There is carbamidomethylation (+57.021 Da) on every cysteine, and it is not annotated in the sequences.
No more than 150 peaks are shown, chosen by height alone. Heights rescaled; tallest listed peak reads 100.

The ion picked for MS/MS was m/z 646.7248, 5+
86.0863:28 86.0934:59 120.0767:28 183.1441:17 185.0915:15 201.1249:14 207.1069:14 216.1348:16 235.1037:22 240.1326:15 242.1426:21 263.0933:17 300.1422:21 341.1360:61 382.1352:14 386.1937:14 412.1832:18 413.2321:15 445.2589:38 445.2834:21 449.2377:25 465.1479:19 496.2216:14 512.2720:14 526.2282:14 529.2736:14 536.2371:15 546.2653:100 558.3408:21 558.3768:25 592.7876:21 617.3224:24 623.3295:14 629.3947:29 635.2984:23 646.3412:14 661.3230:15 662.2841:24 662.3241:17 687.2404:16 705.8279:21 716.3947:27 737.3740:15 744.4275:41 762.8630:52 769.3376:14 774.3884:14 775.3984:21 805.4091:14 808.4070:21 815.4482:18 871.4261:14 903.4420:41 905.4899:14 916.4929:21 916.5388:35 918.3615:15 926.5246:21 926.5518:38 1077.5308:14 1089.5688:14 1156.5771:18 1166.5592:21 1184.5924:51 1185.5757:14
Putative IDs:
#1 KKEPVGDDESVPENVLSFDDLTADALANLK (90%)
Mods: none | Elemental formula: C140H225N35O52 | Share of listed intensity explained: 28% | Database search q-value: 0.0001 | Protein: Serine--tRNA ligase, cytoplasmic (SARS1, P49591) | Residues: 70-99 | Species: Homo sapiens | Residues the ladder does not order: K1-V11, P12-E13, V15-L21, A25-L26, A27-K30
Explained peaks: y4+ = 445.2834; y6+ = 629.3947; y7+ = 744.4275; y8+ = 815.4482; y9+ = 916.4929; b11+ = 1184.5924; b11++ = 592.7876; b13++ = 705.8279; b14++ = 762.8630; b7-NH3+ = 737.3740; b11-H2O+ = 1166.5592; b17-H2O++ = 903.4420; a11+ = 1156.5771; imm. L/I = 86.0934

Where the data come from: Sampled organism(s): Homo sapiens. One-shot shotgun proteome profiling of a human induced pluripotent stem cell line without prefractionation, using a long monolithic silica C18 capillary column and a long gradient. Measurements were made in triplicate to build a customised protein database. Conditions of this sample: strain: 201B7 induced pluripotent stem cell line (passage 32); material: cell lysate tryptic digest. Protein digestion was performed with trypsin. Data were collected on TripleTOF 5600.